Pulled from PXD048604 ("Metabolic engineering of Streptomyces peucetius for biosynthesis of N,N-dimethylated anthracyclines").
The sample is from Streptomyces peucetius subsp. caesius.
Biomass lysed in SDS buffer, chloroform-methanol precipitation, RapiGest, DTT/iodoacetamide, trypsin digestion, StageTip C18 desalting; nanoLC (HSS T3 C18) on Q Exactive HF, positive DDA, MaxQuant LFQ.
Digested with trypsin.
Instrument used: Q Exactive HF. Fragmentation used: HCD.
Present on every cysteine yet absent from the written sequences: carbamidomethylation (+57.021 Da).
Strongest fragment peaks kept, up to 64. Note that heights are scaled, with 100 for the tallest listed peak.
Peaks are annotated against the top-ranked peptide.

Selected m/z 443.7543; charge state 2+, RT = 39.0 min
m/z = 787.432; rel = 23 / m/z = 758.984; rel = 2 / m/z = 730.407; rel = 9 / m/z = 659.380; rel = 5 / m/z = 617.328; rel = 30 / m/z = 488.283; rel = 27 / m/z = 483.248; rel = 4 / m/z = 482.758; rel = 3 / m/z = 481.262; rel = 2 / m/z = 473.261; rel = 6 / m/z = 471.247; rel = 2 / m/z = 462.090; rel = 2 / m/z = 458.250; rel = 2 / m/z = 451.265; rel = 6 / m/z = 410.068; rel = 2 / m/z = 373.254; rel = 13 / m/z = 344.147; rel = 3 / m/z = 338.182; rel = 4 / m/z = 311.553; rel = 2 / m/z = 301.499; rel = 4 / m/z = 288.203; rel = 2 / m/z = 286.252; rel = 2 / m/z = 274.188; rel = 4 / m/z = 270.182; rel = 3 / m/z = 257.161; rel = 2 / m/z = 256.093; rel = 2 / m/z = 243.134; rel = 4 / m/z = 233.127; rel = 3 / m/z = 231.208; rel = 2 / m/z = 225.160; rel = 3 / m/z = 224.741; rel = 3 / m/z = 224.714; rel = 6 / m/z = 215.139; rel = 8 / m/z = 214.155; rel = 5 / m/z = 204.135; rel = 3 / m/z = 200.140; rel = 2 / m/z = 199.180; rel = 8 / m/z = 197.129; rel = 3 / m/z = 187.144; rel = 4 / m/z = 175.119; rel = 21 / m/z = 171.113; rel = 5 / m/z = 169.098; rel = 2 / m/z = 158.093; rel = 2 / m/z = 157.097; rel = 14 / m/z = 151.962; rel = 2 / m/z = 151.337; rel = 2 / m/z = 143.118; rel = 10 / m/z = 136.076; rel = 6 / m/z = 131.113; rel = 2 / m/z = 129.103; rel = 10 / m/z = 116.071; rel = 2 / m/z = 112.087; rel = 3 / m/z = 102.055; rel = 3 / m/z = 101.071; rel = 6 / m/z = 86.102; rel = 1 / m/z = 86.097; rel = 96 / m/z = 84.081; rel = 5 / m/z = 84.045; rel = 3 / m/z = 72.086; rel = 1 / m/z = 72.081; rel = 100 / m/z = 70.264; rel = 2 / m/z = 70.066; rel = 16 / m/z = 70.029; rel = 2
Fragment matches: {"72.081": "imm V", "86.097": "imm L/I", "617.328": "y5", "488.283": "y4", "787.432": "y7", "175.119": "y1", "157.097": "b2", "373.254": "y3", "129.103": "a2", "143.118": "internal-GL-CO", "730.407": "y6", "215.139": "internal-LE-CO", "171.113": "internal-GL", "274.188": "y2", "243.134": "internal-LE", "84.045": "imm E-H2O", "102.055": "imm E", "344.147": "internal-EDV", "270.182": "b3", "112.087": "imm R-NH3", "257.161": "y2-NH3", "158.093": "y1-NH3"}
Candidates:
  VGLEDVVR	almost certain, 99%
Modified residues: none
Cleavages seen: 7 of 7
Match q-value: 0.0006
Protein's organism: Streptomyces peucetius
Observed mass: 885.494 Da